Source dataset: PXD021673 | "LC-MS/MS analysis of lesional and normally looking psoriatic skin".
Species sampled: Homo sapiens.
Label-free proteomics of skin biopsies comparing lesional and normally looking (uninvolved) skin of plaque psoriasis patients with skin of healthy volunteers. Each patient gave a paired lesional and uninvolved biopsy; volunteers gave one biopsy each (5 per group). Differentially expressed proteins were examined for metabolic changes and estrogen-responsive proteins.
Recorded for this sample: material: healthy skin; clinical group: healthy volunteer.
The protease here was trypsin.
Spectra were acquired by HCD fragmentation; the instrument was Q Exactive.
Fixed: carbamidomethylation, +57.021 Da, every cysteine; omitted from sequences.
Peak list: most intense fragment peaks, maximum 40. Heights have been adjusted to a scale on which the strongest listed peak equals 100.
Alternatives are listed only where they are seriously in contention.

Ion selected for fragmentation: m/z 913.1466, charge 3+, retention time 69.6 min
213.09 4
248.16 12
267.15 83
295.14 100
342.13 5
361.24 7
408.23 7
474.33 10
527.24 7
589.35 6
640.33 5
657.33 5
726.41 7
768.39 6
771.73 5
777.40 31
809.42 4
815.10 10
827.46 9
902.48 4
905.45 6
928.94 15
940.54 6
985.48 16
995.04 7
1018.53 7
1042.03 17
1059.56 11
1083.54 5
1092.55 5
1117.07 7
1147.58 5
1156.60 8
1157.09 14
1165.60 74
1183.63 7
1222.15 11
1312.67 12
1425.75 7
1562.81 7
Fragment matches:
248.16 → y(2)
361.24 → y(3)
474.33 → y(4)
589.35 → y(5)
726.41 → y(6)
827.46 → y(7)
940.54 → y(8)
1183.63 → y(10)
1562.81 → y(13)
902.48 → y(15)^2
995.04 → y(17)^2
1059.56 → y(18)^2
1117.07 → y(19)^2
1165.60 → y(20)^2
777.40 → y(20)^3
1222.15 → y(21)^2
815.10 → y(21)^3
295.14 → b(2)
408.23 → b(3)
1312.67 → b(11)
1425.75 → b(12)
1156.60 → y(20)-H2O^2
1157.09 → y(20)-NH3^2
267.15 → a(2)
213.09 → int(PD)
342.13 → int(PDE)
527.24 → int(PDEGK)
640.33 → int(PDEGKL)
Leading candidate: FFLPDEGKLQHLENELTHDIITK, confident
Mods: none | Precursor mass error: +2.1 ppm | Bonds covered: 17 of 22 | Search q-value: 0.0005 | Order not shown by the fragments: G7-K8, L9-Q10, N14-E15, T22-K23